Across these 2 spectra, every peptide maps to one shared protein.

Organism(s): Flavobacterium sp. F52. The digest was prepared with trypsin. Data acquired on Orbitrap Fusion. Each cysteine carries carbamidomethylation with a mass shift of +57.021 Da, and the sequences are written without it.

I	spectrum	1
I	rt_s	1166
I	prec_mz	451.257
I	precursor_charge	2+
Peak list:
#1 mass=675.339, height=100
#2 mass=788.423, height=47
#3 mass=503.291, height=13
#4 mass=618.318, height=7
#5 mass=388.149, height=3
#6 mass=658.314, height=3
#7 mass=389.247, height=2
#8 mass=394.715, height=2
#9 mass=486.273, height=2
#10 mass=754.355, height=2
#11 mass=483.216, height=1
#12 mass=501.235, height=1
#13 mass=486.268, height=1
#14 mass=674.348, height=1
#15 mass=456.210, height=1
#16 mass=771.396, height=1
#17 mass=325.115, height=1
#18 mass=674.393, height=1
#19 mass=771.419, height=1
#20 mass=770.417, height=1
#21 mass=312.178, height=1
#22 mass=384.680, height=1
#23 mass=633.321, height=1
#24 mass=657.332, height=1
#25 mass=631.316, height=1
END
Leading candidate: ILGDNTIR (confidence 0.99)
Peak assignments:
389.25 → y3
394.72 → y7^2
486.27 → y4-17
503.29 → y4
618.32 → y5
657.33 → y6-18
658.31 → y6-17
675.34 → y6
770.42 → y7-18
771.40 → y7-17
788.42 → y7

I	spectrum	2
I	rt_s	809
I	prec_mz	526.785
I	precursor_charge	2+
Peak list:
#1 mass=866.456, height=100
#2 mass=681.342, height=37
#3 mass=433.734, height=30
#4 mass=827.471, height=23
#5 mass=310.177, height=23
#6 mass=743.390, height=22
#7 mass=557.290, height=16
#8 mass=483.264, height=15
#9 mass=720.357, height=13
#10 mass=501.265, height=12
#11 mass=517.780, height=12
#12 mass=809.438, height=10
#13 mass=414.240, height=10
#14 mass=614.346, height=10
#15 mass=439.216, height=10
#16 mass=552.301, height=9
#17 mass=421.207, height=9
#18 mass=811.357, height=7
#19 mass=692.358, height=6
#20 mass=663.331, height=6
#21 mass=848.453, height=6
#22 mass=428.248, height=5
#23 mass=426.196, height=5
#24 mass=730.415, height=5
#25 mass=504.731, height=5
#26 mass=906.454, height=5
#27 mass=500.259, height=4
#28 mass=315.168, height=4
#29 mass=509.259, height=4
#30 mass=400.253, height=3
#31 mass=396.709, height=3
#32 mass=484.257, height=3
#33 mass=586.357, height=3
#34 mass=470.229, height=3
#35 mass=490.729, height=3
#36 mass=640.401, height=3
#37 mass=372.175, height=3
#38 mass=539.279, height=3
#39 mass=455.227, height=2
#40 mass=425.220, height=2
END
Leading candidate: SVGKEIEYK (confidence 0.99)
Peak assignments:
310.18 → y2
372.18 → EIE internal
396.71 → y6-17^2
421.21 → y3-18
425.22 → y7-17^2
428.25 → GKEI internal
433.73 → y7^2
439.22 → y3
483.26 → y8^2
501.27 → b5
517.78 → precursor-18^2
552.30 → y4
586.36 → a6
614.35 → b6
663.33 → y5-18
681.34 → y5
743.39 → b7
809.44 → y6
848.45 → y7-18
866.46 → y7
906.45 → b8

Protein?
Aspartate-semialdehyde dehydrogenase (asd, A0A444W2M9, Flavobacterium anhuiense).

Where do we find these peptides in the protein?
SVGKEIEYK (38-46), ILGDNTIR (213-220).

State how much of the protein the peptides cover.
Coverage by residue: 17 of 329 (5%).